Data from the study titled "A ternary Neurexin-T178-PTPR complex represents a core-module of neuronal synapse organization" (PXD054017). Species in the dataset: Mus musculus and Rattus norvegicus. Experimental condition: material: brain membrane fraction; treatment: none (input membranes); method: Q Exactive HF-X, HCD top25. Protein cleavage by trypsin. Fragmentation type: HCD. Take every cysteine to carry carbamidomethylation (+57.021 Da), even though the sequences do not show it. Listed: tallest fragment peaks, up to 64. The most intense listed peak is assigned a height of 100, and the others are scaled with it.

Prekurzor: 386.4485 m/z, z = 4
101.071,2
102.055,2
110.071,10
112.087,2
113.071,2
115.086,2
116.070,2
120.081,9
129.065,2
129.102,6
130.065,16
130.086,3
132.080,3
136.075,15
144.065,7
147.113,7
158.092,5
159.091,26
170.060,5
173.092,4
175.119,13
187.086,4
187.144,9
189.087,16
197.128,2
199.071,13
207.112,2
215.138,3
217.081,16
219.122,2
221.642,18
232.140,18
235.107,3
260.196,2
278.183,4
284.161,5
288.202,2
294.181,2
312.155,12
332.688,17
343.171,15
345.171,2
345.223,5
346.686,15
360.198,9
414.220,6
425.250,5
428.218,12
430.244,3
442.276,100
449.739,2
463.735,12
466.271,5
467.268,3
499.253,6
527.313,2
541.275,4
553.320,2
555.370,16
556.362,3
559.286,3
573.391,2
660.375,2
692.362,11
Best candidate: GMRPLHYAAWQGR - confident
Modified residues: none
Elemental formula: C69H103N23O16S
Monoisotopic mass: 1541.7674 Da
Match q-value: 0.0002
Annotated peaks:
y1 +R	175.119
y2 +G	232.140
y3 +Q	360.198
b3 +GMR	345.171
b6 +PLH	692.362
b6(2+)	346.686
b7(2+) +Y	428.218
b8(2+) +A	463.735
b9(2+) +A	499.253
y1-17	158.092
y3-17	343.171
immonium Q	101.071
immonium H	110.071
immonium R-17	112.087
immonium Y	136.075
immonium W	159.091